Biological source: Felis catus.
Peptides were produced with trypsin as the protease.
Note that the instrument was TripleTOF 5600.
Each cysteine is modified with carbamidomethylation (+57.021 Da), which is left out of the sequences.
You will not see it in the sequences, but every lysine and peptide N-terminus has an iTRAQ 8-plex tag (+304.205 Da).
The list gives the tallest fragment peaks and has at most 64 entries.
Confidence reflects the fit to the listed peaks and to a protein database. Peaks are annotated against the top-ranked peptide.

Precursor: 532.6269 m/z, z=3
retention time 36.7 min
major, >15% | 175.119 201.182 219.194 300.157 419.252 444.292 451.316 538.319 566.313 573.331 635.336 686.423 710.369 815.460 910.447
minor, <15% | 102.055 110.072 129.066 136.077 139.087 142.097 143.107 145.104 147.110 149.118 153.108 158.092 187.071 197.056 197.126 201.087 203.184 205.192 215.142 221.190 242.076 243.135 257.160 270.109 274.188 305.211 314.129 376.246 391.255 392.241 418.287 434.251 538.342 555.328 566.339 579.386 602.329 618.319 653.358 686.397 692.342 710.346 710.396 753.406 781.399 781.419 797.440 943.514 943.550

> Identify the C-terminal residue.
The residue is arginine (R).

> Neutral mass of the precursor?
The expression (m/z − 1.00728) × 3 evaluates to 1594.859 Da.

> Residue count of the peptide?
The peptide is 12 residues long.

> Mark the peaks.
175.119 is y1, 274.188 is y2, 444.292 is y4, 573.331 is y5, 686.423 is y6, 815.460 is y7, 943.514 is y9, 419.252 is b1, 566.313 is b2, 653.358 is b3, 710.369 is b4, 781.419 is b5, 910.447 is b6, 158.092 is y1-NH3, 257.160 is y2-NH3, 555.328 is y5-H2O, 797.440 is y7-H2O, 635.336 is b3-H2O, 391.255 is a1, 538.319 is a2, 129.066 is int GA, 187.071 is int EG, 201.087 is int AE, 243.135 is int EL, 300.157 is int LEG, 102.055 is immonium E, 305.211 is whole tag

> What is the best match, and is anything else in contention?
NFSGAELEGLVR (0.99)

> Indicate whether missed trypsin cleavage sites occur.
Zero.

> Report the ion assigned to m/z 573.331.
Identity of m/z 573.331: y5 - the last 5 residues (EGLVR), charge 1+.

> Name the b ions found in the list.
b1, b2, b3, b4, b5 and b6.